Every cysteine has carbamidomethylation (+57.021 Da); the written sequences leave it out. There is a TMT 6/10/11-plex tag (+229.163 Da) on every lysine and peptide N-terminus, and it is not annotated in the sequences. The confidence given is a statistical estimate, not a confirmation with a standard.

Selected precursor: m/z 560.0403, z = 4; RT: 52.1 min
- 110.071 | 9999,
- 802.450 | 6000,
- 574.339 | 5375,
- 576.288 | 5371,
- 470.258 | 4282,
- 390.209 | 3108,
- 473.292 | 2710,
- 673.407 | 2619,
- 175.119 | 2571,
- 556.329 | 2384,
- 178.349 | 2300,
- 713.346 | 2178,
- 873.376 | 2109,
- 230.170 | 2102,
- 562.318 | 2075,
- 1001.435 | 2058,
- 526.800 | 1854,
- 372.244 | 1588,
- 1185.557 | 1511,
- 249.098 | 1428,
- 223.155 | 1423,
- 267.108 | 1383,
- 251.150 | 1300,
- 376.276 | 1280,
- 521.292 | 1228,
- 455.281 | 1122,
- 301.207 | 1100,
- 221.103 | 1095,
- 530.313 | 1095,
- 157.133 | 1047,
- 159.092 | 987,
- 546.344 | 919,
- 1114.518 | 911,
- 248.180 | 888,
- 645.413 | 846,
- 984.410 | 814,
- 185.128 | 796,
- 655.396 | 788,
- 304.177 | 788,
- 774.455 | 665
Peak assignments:
m/z 175.119: y1 +R
m/z 390.209: y3 +SQ
m/z 576.288: y4 +W
m/z 713.346: y5 +H
m/z 873.376: y6 +C
m/z 1001.435: y7 +Q
m/z 1114.518: y8 +I
m/z 1185.557: y9 +A
m/z 301.207: b1 +A
m/z 372.244: b2 +A
m/z 473.292: b3 +T
m/z 574.339: b4 +T
m/z 673.407: b5 +V
m/z 802.450: b6 +E
m/z 470.258: b7²⁺ +H
m/z 526.800: b8²⁺ +L
m/z 562.318: b9²⁺ +A
m/z 984.410: y7-NH3
m/z 455.281: b3-H2O
m/z 556.329: b4-H2O
m/z 655.396: b5-H2O
m/z 546.344: a4
m/z 645.413: a5
m/z 774.455: a6
m/z 157.133: int. LA-CO
m/z 185.128: int. LA
m/z 223.155: int. HL-CO
m/z 249.098: int. EH-H2O
m/z 251.150: int. HL
m/z 267.108: int. EH
m/z 110.071: imm H
m/z 159.092: imm W
m/z 230.170: whole tag
Top candidate: AATTVEHLAIQCHWSQR
Confidence: almost certain
Alternatives: none
Modified residues: only the fixed ones | Formula: C94[13C]4H154N29[15N]O28S | Backbone bonds with an ion: 15 of 16 | Measured neutral mass: 2236.132 Da

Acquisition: Species in the dataset: Homo sapiens and Mus musculus. The study profiles proteome, phosphoproteome and enriched kinome of estrogen receptor-positive breast cancer patient-derived xenograft tumors, including ESR1 fusion-driven models, to find kinase reprogramming that could be targeted. Tumors were compared in multiplexed TMT experiments with deep fractionation and by targeted kinobead assays. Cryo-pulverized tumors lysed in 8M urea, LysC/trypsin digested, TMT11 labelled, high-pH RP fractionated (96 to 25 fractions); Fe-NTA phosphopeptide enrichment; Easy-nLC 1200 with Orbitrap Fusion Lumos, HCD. Recorded for this sample: material: patient-derived xenograft tumor; clinical group: ER-positive breast cancer; fraction: 04. For digestion, trypsin was used. MS2 fragmentation method: HCD.